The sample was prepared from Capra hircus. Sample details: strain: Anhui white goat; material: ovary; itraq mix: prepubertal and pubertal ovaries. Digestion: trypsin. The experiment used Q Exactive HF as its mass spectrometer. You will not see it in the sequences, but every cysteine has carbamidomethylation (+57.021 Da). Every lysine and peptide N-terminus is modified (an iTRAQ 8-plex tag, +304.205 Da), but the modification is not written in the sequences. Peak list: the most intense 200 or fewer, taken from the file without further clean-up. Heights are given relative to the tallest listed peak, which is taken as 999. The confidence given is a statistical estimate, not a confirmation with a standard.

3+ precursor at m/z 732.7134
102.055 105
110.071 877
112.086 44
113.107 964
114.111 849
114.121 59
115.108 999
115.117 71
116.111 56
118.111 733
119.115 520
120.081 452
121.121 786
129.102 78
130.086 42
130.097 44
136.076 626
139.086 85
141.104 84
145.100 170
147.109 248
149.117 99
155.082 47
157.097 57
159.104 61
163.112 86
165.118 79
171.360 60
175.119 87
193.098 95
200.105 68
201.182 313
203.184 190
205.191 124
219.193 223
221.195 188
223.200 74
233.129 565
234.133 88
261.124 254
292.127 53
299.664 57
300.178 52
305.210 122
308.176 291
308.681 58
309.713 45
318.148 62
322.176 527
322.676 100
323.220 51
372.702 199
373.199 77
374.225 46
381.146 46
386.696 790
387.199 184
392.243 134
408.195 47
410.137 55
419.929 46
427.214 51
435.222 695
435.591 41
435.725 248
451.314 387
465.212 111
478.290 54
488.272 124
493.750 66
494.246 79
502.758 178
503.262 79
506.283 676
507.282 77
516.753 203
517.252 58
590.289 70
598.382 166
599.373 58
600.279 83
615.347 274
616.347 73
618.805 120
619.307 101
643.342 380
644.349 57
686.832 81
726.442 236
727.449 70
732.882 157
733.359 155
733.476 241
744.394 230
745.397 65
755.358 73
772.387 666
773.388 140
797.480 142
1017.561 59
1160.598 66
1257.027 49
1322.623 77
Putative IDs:
1. SNHEPYFGYAGAFK (firm)
PTMs: only the fixed ones | Elemental formula: C89[13C]14H146N24[15N]2O27 | Error: -3.5 ppm | Explained intensity: 73% | Precursor neutral mass: 2195.118 Da | Termini: one end was not made by the enzyme | Order not shown by the fragments: G11-A12
Fragment ions:
451.314	y1 +K
598.382	y2 +F
726.442	y4 +GA
797.480	y5 +A
1017.561	y7 +GY
392.243	b1 +S
506.283	b2 +N
643.342	b3 +H
322.176	b3(2+)
772.387	b4 +E
386.696	b4(2+)
435.222	b5(2+) +P
516.753	b6(2+) +Y
590.289	b7(2+) +F
618.805	b8(2+) +G
488.272	b2-H2O
755.358	b4-NH3
478.290	a2
615.347	a3
744.394	a4
233.129	int. PY-CO
261.124	int. PY
292.127	int. GYA
465.212	int. PYFG
102.055	imm(E)
110.071	imm(H)
136.076	imm(Y)
305.210	tag ion
113.107	reporter ion
114.111	reporter ion
114.121	reporter ion
115.108	reporter ion
115.117	reporter ion
116.111	reporter ion
118.111	reporter ion
119.115	reporter ion
121.121	reporter ion
234.133	int. PY-CO isotope
322.676	b3(2+) isotope
387.199	b4(2+) isotope
435.725	b5(2+) isotope
507.282	b2 isotope
517.252	b6(2+) isotope
616.347	a3 isotope
619.307	b8(2+) isotope
644.349	b3 isotope
727.449	y4 isotope
745.397	a4 isotope
773.388	b4 isotope